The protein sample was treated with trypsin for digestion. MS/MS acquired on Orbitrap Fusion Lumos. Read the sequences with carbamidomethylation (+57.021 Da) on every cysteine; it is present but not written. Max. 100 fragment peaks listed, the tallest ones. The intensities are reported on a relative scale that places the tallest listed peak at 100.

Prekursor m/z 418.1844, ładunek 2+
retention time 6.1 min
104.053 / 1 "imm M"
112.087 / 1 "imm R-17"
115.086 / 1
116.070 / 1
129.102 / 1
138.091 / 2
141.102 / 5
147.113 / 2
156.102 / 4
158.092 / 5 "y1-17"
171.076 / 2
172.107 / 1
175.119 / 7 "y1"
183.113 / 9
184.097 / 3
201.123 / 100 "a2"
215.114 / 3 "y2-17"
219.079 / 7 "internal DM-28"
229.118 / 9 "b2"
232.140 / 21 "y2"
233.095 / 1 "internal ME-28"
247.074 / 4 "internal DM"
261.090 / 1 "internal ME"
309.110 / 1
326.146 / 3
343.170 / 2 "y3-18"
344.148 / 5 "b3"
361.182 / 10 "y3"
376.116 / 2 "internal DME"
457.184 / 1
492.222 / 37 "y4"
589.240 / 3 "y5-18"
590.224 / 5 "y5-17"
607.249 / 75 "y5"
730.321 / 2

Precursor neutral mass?
It comes to 834.354 Da, via (m/z − 1.00728) × 2.

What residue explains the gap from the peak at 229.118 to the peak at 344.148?
The peaks are 115.030 apart, matching aspartate (D) with residue mass 115.027.

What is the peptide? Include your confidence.
DLDMEGR [0.99]

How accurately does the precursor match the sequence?
The theoretical value, m/z 418.1844, yields a relative error of +0.1 ppm.

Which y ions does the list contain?
y1, y2, y3, y4 and y5.

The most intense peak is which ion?
It is a2 at m/z 201.123: the first 2 residues (DL), charge 1+, minus CO.

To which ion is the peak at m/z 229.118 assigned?
The ion b2 gives the peak at m/z 229.118; it corresponds to the first 2 residues (DL), charge 1+.